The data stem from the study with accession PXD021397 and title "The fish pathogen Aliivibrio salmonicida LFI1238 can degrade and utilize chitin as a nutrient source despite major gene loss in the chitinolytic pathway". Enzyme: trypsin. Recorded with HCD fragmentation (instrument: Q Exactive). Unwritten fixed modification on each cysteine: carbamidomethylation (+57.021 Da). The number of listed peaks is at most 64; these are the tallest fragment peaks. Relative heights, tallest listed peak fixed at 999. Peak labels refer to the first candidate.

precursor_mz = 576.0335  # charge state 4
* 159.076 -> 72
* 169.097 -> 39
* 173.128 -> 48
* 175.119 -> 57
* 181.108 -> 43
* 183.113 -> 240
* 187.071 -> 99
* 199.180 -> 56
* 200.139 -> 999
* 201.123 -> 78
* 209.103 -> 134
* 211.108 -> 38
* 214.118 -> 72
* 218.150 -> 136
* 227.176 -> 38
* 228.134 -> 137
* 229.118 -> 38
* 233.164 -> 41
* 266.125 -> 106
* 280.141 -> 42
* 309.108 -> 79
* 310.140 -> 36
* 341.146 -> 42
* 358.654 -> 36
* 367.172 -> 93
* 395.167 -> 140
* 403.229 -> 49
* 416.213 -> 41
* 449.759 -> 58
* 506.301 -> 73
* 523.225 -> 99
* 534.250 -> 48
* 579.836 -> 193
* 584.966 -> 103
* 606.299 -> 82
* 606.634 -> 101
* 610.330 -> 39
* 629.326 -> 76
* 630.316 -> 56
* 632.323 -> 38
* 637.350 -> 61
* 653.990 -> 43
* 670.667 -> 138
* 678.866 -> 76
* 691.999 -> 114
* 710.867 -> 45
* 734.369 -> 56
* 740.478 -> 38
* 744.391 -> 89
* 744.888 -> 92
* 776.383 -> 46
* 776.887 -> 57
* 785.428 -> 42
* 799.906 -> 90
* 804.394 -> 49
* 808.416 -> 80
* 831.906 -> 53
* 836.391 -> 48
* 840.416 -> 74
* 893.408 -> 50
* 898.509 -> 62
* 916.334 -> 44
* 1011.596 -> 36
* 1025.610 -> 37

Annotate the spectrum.
218.150,y2 +AK
403.229,y4 +NA
629.326,y6 +PE
785.428,y7 +R
898.509,y8 +L
449.759,y8++
1011.596,y9 +L
506.301,y9++
579.836,y10++ +F
637.350,y11++ +D
710.867,y12++ +M[Oxidation]
776.383,y13++ +M
840.416,y14++ +Q
606.299,y15+++ +H
691.999,y18+++ +DAA
228.134,b2 +NI
201.123,y2-NH3
678.866,y12-CH4SO++
744.391,y13-CH4SO++
808.416,y14-CH4SO++
831.906,y14-NH3++
211.108,b2-NH3
200.139,a2
159.076,internal DA-CO
181.108,internal AH-CO
187.071,internal DA
199.180,internal LL-CO
209.103,internal AH
227.176,internal LL
229.118,internal ID
266.125,internal HQ
280.141,internal AAH
341.146,internal PEN
395.167,internal DAAH
523.225,internal M[Oxidation]DFL
606.634,y15+++ 13C
744.888,y13-CH4SO++ 13C
776.887,y13++ 13C

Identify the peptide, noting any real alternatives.
1) NIDAAHQMM[Oxidation]DFLLRPENAAK - 0.90
2) NIDAAHQM[Oxidation]MDFLLRPENAAK - 0.05
Localization is not certain.

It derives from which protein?
Putrescine-binding periplasmic protein (potD, B6ELV1), residues 266 to 285.

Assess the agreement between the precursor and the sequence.
The computed m/z is 576.0333; the error is therefore +0.3 ppm.

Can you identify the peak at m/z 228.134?
Ion b2 is the peak at m/z 228.134: the first 2 residues (NI), charge 1+.

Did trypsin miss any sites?
Missed cleavages: none.